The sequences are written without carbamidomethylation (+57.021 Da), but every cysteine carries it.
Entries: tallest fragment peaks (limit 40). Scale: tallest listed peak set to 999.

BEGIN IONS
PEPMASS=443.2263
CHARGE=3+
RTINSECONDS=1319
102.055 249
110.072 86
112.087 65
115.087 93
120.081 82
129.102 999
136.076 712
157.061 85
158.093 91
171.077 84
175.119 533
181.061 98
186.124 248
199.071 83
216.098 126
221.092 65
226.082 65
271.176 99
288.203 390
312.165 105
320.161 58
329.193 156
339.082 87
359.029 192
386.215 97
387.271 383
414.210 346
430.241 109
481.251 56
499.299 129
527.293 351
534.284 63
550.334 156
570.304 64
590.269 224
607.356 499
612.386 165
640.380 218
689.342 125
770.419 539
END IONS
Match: NEEGKYGYVLR [99%]
Modifications: none | Precursor error: +0.2 ppm | Matched intensity: 52% | Species: Homo sapiens | Measured neutral mass: 1326.657 Da | Order not fixed by the main ion series: N1-K5
Labelled peaks:
- 136.076: immonium Y
- 770.419: y6+
- 175.119: y1+
- 607.356: y5+
- 288.203: y2+
- 387.271: y3+
- 102.055: immonium E
- 186.124: int(GK)
- 550.334: y4+
- 216.098: a2+
- 271.176: y2-NH3+
- 158.093: y1-NH3+
- 221.092: int(YG)
- 226.082: b2-H2O+
- 112.087: immonium R-NH3
- 534.284: y9-NH3++
- 320.161: int(GYV)

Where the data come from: The sample analysed here came from Homo sapiens. Conditions of this sample: material: peripheral blood mononuclear cells; treatment: inflammatory stimulation plus dexamethasone; extract: nuclear proteins; method: Q Exactive LC-MS/MS. enzyme=trypsin. The method of fragmentation was HCD.